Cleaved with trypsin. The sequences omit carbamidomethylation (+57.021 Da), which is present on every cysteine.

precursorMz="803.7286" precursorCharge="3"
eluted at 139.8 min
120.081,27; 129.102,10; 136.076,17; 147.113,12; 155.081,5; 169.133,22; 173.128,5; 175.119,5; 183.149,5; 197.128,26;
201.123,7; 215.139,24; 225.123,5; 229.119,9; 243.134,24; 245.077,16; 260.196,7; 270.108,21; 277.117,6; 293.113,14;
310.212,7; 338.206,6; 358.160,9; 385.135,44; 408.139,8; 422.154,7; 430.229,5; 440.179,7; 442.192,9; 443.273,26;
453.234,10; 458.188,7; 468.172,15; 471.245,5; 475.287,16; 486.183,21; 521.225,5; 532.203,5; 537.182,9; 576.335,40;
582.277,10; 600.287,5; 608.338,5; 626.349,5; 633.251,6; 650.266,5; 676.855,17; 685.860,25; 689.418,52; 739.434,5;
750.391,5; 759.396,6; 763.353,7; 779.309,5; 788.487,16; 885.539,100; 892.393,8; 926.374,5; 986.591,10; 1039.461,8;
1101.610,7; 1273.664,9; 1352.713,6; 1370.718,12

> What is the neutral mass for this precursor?
2408.164 Da, calculated as (m/z − 1.00728) × 3.

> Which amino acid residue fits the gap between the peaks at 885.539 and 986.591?
Gap of 101.052 observed, consistent with residue mass 101.048 for threonine (T).

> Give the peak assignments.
{"147.113": "y1 +K", "260.196": "y2 +L", "475.287": "y5 +GSA", "576.335": "y6 +T", "338.206": "y7^2 +V", "788.487": "y8 +I", "885.539": "y9 +P", "443.273": "y9^2", "986.591": "y10 +T", "1101.610": "y11 +D", "1273.664": "y13 +GD", "1370.718": "y14 +P", "685.860": "y14^2", "759.396": "y15^2 +F", "243.134": "b2 +EL", "471.245": "b4 +LD", "600.287": "b5 +E", "763.353": "b6 +Y", "892.393": "b7 +E", "1039.461": "b8 +F", "129.102": "y1-18", "201.123": "y4-17^2", "1352.713": "y14-18", "676.855": "y14-18^2", "750.391": "y15-18^2", "225.123": "b2-18", "453.234": "b4-18", "582.277": "b5-18", "215.139": "a2", "155.081": "internal PG", "229.119": "internal LD", "245.077": "internal DE", "270.108": "internal PGD", "277.117": "internal EF", "293.113": "internal EY", "310.212": "internal PIV", "358.160": "internal LDE", "385.135": "internal PGDD", "408.139": "internal DEY", "422.154": "internal EYE", "440.179": "internal YEF", "486.183": "internal PGDDT", "521.225": "internal LDEY", "537.182": "internal DEYE", "120.081": "F immonium", "136.076": "Y immonium"}

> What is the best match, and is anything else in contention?
#1 ELLDEYEFPGDDTPIVTGSALK, 99%

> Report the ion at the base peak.
Peak at m/z 885.539, assigned y9: the last 9 residues (PIVTGSALK), charge 1+.

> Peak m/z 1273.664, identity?
The signal at m/z 1273.664 is annotated y13: the last 13 residues (GDDTPIVTGSALK), charge 1+.

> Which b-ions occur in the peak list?
b2, b4, b5, b6, b7 and b8.